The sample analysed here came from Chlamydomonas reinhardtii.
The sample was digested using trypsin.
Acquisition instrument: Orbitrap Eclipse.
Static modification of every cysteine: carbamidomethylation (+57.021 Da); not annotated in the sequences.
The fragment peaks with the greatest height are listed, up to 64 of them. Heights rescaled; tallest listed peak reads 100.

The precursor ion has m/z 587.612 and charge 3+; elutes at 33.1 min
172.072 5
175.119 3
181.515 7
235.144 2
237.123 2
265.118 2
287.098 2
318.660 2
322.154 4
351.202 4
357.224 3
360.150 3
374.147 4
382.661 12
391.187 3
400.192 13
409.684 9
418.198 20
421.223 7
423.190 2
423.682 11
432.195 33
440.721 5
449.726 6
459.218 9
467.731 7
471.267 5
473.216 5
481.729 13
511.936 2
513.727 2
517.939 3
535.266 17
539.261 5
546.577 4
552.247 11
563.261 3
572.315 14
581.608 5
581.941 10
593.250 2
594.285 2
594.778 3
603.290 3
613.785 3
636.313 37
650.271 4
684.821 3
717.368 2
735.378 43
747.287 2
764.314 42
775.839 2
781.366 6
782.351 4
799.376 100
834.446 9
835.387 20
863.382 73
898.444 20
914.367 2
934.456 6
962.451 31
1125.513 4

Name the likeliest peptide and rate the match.
FRECGNVVYTNVM[Oxidation]R (high)

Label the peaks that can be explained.
- 799.376: y6
- 863.382: b7
- 735.378: y6-CH4SO
- 764.314: b6
- 636.313: y5
- 432.195: b7++
- 962.451: b8
- 835.387: a7
- 898.444: y7
- 535.266: y4
- 572.315: y5-CH4SO
- 400.192: y6++
- 481.729: b8++
- 382.661: b6++
- 423.682: b7-NH3++
- 581.941: parent-NH3+++
- 834.446: y7-CH4SO
- 421.223: y3
- 449.726: y7++
- 934.456: a8
- 781.366: y6-H2O
- 473.216: b8-NH3++
- 581.608: parent-H2O+++
- 172.072: internal-GN
- 471.267: y4-CH4SO
- 440.721: y7-H2O++
- 1125.513: b9
- 374.147: b6-NH3++
- 322.154: y2
- 650.271: b5
- 782.351: y6-NH3
- 175.119: y1
- 563.261: b9++
- 391.187: y6-H2O++
- 613.785: b10++
- 357.224: y3-CH4SO
- 237.123: internal-YT-CO
- 318.660: y5++
- 265.118: internal-YT
- 747.287: b6-NH3
- 423.190: b7-H2O++
- 593.250: b4

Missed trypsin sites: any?
The count is 1, after R2.

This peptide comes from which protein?
Gbp1p (GBP1, Q39568), residues 31 to 44.

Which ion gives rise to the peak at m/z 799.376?
The ion y6 accounts for m/z 799.376: the last 6 residues (YTNVMR), charge 1+.